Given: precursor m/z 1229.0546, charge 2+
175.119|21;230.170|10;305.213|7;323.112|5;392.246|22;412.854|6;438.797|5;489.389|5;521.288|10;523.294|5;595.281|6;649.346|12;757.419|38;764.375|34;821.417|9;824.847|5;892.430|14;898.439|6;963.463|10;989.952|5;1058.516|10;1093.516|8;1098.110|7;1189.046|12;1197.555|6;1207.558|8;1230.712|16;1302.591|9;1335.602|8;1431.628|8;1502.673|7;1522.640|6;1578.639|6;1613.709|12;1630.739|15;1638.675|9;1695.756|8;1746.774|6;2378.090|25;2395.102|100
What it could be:
1) [TMTpro]-SEQDQAENEGEDSAVLM[Oxidation]ER [secure]
Formula: C91[13C]7H158N26[15N]2O43S; Monoisotopic mass: 2456.0934 Da; Protein's organism: Mus musculus; Precursor neutral mass: 2456.095 Da
Fragment annotation: y1 at 175.119, tag ion at 305.213, b1 at 392.246, b2 at 521.288, b3 at 649.346, y7-64 at 757.419, b4 at 764.375, y7 at 821.417, b5 at 892.430, b6 at 963.463, y10-64 at 1058.516, b9 at 1335.602

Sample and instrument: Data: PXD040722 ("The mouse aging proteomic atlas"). Species: Mus musculus. Recorded for this sample: strain: C57BL/6J; genotype: wild type; mixed in run: ages 6, 15, 24 and 30 months. Proteolysis: trypsin. The data come from Orbitrap Fusion Lumos.